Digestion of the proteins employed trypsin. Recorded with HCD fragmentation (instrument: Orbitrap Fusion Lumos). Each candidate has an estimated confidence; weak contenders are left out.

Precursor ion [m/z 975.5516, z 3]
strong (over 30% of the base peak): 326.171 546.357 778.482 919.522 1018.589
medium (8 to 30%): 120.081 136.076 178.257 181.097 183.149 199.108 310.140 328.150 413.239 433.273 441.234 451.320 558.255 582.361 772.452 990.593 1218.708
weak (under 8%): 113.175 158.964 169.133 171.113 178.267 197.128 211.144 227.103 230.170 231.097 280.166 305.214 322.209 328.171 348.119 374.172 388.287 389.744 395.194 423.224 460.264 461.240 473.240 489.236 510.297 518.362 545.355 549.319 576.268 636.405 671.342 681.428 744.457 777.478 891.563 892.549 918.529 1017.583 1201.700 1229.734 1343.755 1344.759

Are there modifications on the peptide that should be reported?
Yes. Present: a TMTpro tag on the N-terminus and a TMTpro tag on K20.

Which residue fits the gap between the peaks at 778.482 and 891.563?
Delta = 113.081; match: leucine or isoleucine (L/I) (residue mass 113.084).

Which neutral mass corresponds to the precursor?
Using (m/z − 1.00728) × 3, the mass is 2923.633 Da.

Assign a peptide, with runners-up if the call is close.
1) [+304.2071]-QLPEFVPLDYSIPTEIPVMK[+304.2071]	very strong, 99%

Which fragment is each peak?
120.081 is immonium F | 136.076 is immonium Y | 169.133 is internal VP-CO | 171.113 is internal PT-CO | 181.097 is internal PT-H2O | 183.149 is internal LP-CO | 197.128 is internal VP | 199.108 is internal PT | 211.144 is internal LP | 227.103 is internal PE | 231.097 is internal TE | 305.214 is cleaved tag | 310.140 is internal PTE-H2O | 326.171 is internal PLD | 328.150 is internal PTE | 328.171 is internal PVM | 374.172 is internal PEF | 389.744 is y4++ | 433.273 is b1+ | 441.234 is internal IPTE | 451.320 is y1+ | 461.240 is internal YSIP | 473.240 is internal PEFV | 489.236 is internal PLDY | 518.362 is a2+ | 546.357 is b2+ | 576.268 is internal PLDYS | 582.361 is y2+ | 681.428 is y3+ | 744.457 is a4+ | 772.452 is b4+ | 778.482 is y4+ | 891.563 is y5+ | 919.522 is b5+ | 990.593 is a6+ | 1018.589 is b6+ | 1218.708 is y8+ | 1343.755 is b9+ | 1344.759 is b9+ isotope

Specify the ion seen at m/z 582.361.
m/z 582.361 is due to y2+, that is, the last 2 residues (MK), charge 1+.

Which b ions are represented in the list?
b1, b2, b4, b5, b6 and b9.